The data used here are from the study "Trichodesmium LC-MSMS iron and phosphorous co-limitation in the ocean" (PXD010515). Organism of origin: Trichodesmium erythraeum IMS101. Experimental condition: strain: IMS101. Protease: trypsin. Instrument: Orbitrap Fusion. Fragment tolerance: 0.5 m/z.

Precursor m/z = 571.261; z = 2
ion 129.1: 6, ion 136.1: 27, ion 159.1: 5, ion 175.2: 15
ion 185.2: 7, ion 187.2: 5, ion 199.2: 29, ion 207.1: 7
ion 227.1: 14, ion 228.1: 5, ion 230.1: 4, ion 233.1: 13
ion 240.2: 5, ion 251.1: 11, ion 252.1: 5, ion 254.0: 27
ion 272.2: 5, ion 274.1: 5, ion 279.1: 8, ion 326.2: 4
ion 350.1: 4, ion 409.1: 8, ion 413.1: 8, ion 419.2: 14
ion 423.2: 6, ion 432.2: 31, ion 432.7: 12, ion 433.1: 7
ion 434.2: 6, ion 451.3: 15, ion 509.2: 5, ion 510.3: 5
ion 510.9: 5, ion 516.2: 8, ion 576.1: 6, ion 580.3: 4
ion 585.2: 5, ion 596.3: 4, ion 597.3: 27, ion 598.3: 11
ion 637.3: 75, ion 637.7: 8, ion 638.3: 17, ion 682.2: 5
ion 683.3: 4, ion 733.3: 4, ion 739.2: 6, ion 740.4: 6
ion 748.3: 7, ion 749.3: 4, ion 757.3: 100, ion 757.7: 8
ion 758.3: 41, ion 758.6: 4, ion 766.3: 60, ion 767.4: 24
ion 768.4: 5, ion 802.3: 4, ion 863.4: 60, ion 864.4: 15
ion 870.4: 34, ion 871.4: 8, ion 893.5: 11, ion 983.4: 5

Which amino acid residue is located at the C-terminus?
R, that is, arginine.

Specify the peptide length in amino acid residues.
It has 9 residues.

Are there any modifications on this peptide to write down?
No, none to report.

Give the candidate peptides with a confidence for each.
1) YDPEGEYIR | 99%

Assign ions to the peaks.
175.2 [y_1]; 251.1 [a_2]; 279.1 [b_2]; 432.2 [y_7++]; 451.3 [y_3]; 580.3 [y_4]; 637.3 [y_5]; 748.3 [y_6-H2O]; 766.3 [y_6]; 767.4 [y_6 isotope]; 863.4 [y_7]; 864.4 [y_7 isotope]

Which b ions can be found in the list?
b2.

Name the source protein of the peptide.
Deoxyribodipyrimidine photo-lyase (Tery_1113, Q116U8), residues 414 to 422.